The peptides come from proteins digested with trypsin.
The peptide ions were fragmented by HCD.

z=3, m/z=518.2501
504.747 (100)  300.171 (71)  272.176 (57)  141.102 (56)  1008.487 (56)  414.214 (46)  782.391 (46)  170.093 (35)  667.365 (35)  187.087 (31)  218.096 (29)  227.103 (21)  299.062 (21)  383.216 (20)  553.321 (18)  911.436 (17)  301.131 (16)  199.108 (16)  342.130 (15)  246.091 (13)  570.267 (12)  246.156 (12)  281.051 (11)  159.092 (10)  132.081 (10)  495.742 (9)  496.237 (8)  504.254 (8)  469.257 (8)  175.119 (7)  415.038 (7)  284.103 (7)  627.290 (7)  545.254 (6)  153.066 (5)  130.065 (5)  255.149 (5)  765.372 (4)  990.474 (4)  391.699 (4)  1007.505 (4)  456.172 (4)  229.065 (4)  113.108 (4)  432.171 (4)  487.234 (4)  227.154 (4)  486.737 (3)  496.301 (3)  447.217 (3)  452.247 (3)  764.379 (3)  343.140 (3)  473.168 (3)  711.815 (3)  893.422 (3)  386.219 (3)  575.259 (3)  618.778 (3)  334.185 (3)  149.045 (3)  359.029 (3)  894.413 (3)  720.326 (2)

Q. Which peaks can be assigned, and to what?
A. 175.119 y1; 246.156 y2; 383.216 y3; 496.301 y4; 553.321 y5; 667.365 y6; 334.185 y6(2+); 782.391 y7; 391.699 y7(2+); 911.436 y8; 1008.487 y9; 504.747 y9(2+); 570.267 y10(2+); 627.290 y11(2+); 720.326 y12(2+); 300.171 b2; 414.214 b3; 545.254 b4; 765.372 y7-NH3; 893.422 y8-H2O; 894.413 y8-NH3; 447.217 y8-H2O(2+); 990.474 y9-H2O; 495.742 y9-H2O(2+); 496.237 y9-NH3(2+); 618.778 y11-NH3(2+); 711.815 y12-NH3(2+); 272.176 a2; 386.219 a3; 199.108 int. PE-CO; 218.096 int. NM-CO; 227.103 int. PE; 246.091 int. NM; 301.131 int. WN; 342.130 int. PEN(deam); 432.171 int. WNM; 456.172 int. PEN(deam)N; 473.168 int. MPEN(deam); 159.092 imm. W

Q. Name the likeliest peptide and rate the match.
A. LWNMPEN(deam)NGLHAR, secure, 98%

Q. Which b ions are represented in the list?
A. b2, b3 and b4.

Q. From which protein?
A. Lariat debranching enzyme (DBR1, Q9UK59), residues 302 to 314.

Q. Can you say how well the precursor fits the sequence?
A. The expected m/z is 518.2490, making the error +2.1 ppm.

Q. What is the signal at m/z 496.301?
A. Identity of m/z 496.301: y4 - the last 4 residues (LHAR), charge 1+.